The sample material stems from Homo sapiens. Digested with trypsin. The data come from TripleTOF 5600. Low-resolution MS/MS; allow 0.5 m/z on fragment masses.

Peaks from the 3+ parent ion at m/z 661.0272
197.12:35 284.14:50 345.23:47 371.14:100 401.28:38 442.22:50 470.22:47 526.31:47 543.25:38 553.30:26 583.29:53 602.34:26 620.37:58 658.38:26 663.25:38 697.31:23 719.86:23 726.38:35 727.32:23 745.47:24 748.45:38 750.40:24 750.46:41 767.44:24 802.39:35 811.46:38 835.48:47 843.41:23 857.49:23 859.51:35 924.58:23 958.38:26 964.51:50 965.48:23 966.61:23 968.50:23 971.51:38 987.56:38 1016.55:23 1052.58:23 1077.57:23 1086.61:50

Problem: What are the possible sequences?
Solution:
1. [Gln->pyro-Glu]-QMQVLLAQVQNSEQLLR - 99%

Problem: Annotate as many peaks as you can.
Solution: b3 (371.14), y3 (401.28), b4 (470.22), b5 (583.29), y5 (658.38), y6 (745.47), b7-NH3 (750.40), b7 (767.44), y7 (859.51), y8 (987.56), y9 (1086.61)

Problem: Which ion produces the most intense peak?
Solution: Peak at m/z 371.14, assigned b3: the first 3 residues (QMQ), charge 1+.

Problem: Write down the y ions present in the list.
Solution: y3, y5, y6, y7, y8 and y9.